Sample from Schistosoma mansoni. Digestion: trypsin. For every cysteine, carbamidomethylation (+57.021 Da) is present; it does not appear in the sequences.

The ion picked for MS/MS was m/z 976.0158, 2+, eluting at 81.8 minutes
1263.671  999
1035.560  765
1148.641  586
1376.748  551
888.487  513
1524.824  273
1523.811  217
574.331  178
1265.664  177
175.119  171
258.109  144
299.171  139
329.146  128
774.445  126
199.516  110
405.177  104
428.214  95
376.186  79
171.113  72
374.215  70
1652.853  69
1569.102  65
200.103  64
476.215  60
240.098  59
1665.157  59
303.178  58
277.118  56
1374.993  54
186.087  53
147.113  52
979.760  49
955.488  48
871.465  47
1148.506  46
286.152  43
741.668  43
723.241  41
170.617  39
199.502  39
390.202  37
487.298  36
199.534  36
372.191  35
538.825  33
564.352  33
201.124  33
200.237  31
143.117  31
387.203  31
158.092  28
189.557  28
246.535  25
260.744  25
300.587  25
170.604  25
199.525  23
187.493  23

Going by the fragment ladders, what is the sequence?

The precursor at m/z 976.0158 with charge 2+ has a neutral mass of 1950.017 Da.

y series, read from the C-terminus, beginning at water plus a proton (19.018):
y1 175.119: +156.101 = R
y2 303.178: +128.059 = Q
y3 374.215: +71.037 = A
y4 487.298: +113.083 = L/I
y5 574.331: +87.033 = S
y7 774.445: +200.114 = a gap that fits L/I + S, or T + V (order open)
y8 888.487: +114.042 = N
y9 1035.560: +147.073 = F
y10 1148.641: +113.081 = L/I
y11 1263.671: +115.030 = D
y12 1376.748: +113.077 = L/I
y13 1523.811: +147.063 = F
y14 1652.853: +129.042 = E
Gap between the last y ion and the whole peptide (MH+): 298.17 = a gap that this step does not resolve

b ladder, starting at 1.007 for a proton, read from the N-terminus:
b2 171.113: +170.106 = a gap that fits A + V, or G + L/I (order open)
b3 299.171: +128.058 = Q
b4 428.214: +129.043 = E

Sequence with mass gaps: <170.106>QEFLDLFN<200.114>SLAQR. Read L as L or I.

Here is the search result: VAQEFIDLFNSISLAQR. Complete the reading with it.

The gap of 170.106 is VA, calculated 170.106.
The gap of 200.114 is SI, calculated 200.116.
The whole peptide comes to 1950.021 Da, against 1950.017 measured.

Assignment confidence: 0.99
Marked peaks: {"143.117": "a(2)", "158.092": "y(1)-NH3", "171.113": "b(2)", "175.119": "y(1)", "200.103": "int AQ", "201.124": "int SI", "240.098": "int QE-H2O", "258.109": "int QE", "277.118": "int EF", "286.152": "y(2)-NH3", "299.171": "b(3)", "303.178": "y(2)", "329.146": "int AQE", "372.191": "int EFI-H2O", "374.215": "y(3)", "376.186": "int FID", "390.202": "int EFI", "405.177": "int QEF", "428.214": "b(4)", "476.215": "int AQEF", "487.298": "y(4)", "574.331": "y(5)", "774.445": "y(7)", "871.465": "y(8)-NH3", "888.487": "y(8)", "1035.560": "y(9)", "1148.641": "y(10)", "1263.671": "y(11)", "1376.748": "y(12)", "1523.811": "y(13)", "1524.824": "y(13) M+1", "1652.853": "y(14)"}